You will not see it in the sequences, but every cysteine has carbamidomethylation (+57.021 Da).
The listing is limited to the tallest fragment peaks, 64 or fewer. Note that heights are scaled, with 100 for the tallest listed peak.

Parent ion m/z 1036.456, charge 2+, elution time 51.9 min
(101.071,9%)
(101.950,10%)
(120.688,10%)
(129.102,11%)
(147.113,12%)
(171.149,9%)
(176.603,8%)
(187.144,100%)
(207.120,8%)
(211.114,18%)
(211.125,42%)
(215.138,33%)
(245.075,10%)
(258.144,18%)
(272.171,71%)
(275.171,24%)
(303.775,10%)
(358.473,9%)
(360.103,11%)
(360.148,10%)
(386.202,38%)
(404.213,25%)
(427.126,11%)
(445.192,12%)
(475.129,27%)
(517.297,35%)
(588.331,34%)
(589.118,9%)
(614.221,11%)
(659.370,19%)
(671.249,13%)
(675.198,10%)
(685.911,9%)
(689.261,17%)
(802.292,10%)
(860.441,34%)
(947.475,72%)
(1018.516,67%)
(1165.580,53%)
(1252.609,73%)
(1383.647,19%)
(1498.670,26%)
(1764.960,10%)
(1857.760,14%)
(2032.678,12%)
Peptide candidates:
  TIDDEDMSFASSNAALEQK: 99%
PTMs: none | Molecular formula: C85H134N22O36S | Calculated monoisotopic mass: 2070.9052 Da | Intensity explained: 75% | Backbone bonds with an ion: 15 of 18 | Source protein: Uncharacterized protein LOC116287130 isoform X1 (LOC116287130, A0A6P8HAV6) | Stretches of unproven order: T1-I2, S12-N13
Marked peaks: y1 at 147.11, y2 at 275.17, y3 at 404.21, y4 at 517.30, y5 at 588.33, y6 at 659.37, y8 at 860.44, y9 at 947.48, y10 at 1018.52, y11 at 1165.58, y12 at 1252.61, y13 at 1383.65, y14 at 1498.67, y17 at 1857.76, b2 at 215.14, b4 at 445.19, b6 at 689.26, y1-18 at 129.10, y2-17 at 258.14, y3-18 at 386.20, b6-18 at 671.25, b7-18 at 802.29, a2 at 187.14, internal DE at 245.08, internal DDE at 360.10, internal ASSN at 360.15, internal DDED at 475.13, immonium Q at 101.07

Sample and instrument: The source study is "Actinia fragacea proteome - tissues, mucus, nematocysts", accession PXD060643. Source organism: Actinia fragacea. Recorded for this sample: material: nematocysts; extract: SDT buffer protein extract, trypsin digest. Enzymatic digestion was performed using trypsin. Acquisition was done on Q Exactive HF.